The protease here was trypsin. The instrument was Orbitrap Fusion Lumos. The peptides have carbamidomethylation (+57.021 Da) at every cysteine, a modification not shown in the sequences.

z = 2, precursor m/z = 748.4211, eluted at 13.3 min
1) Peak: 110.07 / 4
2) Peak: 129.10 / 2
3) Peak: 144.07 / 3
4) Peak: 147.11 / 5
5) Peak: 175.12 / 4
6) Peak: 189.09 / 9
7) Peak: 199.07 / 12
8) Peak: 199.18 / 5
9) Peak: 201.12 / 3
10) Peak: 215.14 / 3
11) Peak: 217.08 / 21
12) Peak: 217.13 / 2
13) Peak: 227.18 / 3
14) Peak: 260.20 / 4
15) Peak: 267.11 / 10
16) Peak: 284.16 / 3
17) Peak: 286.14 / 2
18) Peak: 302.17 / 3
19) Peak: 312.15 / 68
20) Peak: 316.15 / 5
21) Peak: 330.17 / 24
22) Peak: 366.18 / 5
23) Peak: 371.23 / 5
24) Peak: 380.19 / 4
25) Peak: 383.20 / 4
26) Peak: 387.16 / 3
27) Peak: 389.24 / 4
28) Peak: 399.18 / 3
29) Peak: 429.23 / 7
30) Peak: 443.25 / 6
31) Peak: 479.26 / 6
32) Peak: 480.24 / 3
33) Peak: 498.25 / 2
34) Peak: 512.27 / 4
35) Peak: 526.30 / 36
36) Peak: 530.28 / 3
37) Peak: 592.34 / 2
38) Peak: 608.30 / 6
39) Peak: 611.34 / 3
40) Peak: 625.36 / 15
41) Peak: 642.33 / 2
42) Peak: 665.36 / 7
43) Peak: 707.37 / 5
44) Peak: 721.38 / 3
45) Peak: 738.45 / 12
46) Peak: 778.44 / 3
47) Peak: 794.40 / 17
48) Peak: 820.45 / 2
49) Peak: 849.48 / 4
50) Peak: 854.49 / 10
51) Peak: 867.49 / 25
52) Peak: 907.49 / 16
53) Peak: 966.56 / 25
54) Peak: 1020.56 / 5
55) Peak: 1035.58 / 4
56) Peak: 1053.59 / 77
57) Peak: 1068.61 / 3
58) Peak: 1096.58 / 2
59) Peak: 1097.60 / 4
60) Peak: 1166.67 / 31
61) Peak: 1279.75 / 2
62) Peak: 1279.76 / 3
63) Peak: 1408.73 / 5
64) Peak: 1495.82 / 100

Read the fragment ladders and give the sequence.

Precursor neutral mass is 1494.828 Da (m/z 748.4211, charge state 2+).

y series (read from the C-terminus; start 19.018, water plus a proton):
y1 147.11: +128.09 = K
y2 260.20: +113.09 = L/I
y3 389.24: +129.04 = E
y4 526.30: +137.06 = H
y5 625.36: +99.06 = V
y6 738.45: +113.09 = L/I
y7 867.49: +129.04 = E
y8 966.56: +99.07 = V
y9 1053.59: +87.03 = S
y10 1166.67: +113.08 = L/I
y11 1279.76: +113.09 = L/I
From: last y ion; to: whole peptide (MH+); difference: 216.07 = a gap that could be D + T, or E + S

b-ion ladder, read starting at the N-terminus, from a single proton (1.007):
b2 217.08: +216.07 = a gap that could be D + T, or E + S
b3 330.17: +113.09 = L/I
b4 443.25: +113.08 = L/I
b5 530.28: +87.03 = S

The steps fix <216.07>LLSVELVHELK, where a mass stands for residues that they leave open. L = Leu or Ile.

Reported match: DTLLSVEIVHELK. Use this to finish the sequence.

Gap 216.07 -> DT (216.075)
The whole peptide comes to 1494.829 Da, against 1494.828 measured.

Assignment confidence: 99%
Interpreted peaks: [(110.07, "immonium H"), (129.10, "y1-H2O"), (147.11, "y1"), (189.09, "a2"), (199.07, "b2-H2O"), (199.18, "LL-CO internal"), (201.12, "LS internal"), (215.14, "TL internal"), (217.08, "b2"), (227.18, "LL internal"), (260.20, "y2"), (267.11, "HE internal"), (302.17, "a3"), (312.15, "b3-H2O"), (316.15, "SVE internal"), (330.17, "b3"), (366.18, "VHE internal"), (371.23, "y3-H2O"), (380.19, "HEL internal"), (389.24, "y3"), (429.23, "LSVE internal"), (443.25, "b4"), (479.26, "EIVH internal"), (512.27, "b5-H2O"), (526.30, "y4"), (530.28, "b5"), (611.34, "b6-H2O"), (625.36, "y5"), (738.45, "y6"), (849.48, "y7-H2O"), (867.49, "y7"), (966.56, "y8"), (1035.58, "y9-H2O"), (1053.59, "y9"), (1166.67, "y10"), (1279.76, "y11")]